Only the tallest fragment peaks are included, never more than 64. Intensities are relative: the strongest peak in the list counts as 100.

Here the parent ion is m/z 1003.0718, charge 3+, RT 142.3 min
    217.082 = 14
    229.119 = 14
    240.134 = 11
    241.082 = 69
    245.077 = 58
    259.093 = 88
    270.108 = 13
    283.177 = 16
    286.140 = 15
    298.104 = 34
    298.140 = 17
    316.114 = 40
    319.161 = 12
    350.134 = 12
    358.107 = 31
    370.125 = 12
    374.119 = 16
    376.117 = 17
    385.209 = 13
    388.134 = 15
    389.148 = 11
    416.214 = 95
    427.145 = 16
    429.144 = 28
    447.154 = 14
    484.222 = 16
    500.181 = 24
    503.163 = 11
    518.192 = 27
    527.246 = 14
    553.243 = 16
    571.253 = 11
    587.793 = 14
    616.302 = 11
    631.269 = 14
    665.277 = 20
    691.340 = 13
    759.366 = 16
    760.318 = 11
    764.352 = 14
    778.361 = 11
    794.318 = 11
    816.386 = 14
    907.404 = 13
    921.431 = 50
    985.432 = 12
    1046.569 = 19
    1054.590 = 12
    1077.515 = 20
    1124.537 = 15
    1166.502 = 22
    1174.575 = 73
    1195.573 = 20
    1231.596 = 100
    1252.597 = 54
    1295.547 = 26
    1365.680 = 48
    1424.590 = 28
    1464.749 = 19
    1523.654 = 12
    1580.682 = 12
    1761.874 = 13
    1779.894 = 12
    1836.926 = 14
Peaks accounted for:
ion	m/z
a2+	217.082
b2+	245.077
y2-H2O+	259.093
int EVG	286.140
y3-H2O+	316.114
int DSF	350.134
b3-H2O+	358.107
int EEE-H2O	370.125
int DEE	374.119
b3+	376.117
int AALE	385.209
int EEE	388.134
int DMAA	389.148
b4-H2O+	429.144
b4+	447.154
b5-H2O+	500.181
int DEEE	503.163
b5+	518.192
b6+	631.269
b7+	760.318
b9-H2O+	985.432
b10+	1166.502
b11+	1295.547
b12+	1424.590
b13+	1523.654
b14+	1580.682
Call: EDMAALEKDYEEVGLDSFDEEEEGEE
Chance of being right: 90%
PTMs: none
Monoisotopic mass: 3006.1972 Da
Precursor error: -1.2 ppm
Share of listed intensity explained: 38%
Bond coverage: 11 of 25
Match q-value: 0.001
Species: Dicentrarchus labrax
Neutral mass: 3006.194 Da

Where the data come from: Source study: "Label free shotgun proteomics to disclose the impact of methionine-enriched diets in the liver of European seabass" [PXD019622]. The sample was prepared from Dicentrarchus labrax. Sample conditions: material: liver; time: 85 days of feeding. Digestion protease: trypsin. These spectra were measured on Q Exactive.